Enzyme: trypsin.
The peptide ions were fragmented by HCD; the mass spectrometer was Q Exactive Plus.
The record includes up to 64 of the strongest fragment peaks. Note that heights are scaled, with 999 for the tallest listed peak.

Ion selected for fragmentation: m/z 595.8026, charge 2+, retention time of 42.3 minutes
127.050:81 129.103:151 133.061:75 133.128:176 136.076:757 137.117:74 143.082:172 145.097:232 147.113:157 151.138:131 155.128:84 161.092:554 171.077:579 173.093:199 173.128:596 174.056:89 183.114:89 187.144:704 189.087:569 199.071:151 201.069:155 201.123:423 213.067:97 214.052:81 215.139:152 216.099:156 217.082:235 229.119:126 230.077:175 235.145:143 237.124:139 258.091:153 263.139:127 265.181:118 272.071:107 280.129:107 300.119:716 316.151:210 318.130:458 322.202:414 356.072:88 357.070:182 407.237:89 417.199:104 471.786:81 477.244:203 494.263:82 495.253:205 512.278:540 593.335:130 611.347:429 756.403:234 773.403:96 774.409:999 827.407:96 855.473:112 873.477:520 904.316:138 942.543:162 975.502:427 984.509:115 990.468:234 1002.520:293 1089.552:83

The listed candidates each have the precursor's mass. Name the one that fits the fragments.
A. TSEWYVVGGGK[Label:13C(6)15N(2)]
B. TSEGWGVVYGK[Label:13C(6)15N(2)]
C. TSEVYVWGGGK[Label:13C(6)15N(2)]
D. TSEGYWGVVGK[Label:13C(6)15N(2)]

C (TSEVYVWGGGK[Label:13C(6)15N(2)]). Matched b and y ion counts: 6 for A, 6 for B, 10 for C and 6 for D.

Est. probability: 99%
Assigned peaks: {"immonium Y": 136.08, "y1-18": 137.12, "y1": 155.13, "a2": 161.09, "b2-18": 171.08, "b2": 189.09, "int SE-18": 199.07, "int EV-28": 201.12, "int SE": 217.08, "int EV": 229.12, "int VY-28": 235.15, "int VY": 263.14, "b3-18": 300.12, "int SEV": 316.15, "b3": 318.13, "b4": 417.20, "y5-17": 495.25, "y5": 512.28, "y6": 611.35, "y7": 774.41, "y8": 873.48, "y9-18": 984.51, "y9": 1002.52, "y10": 1089.55}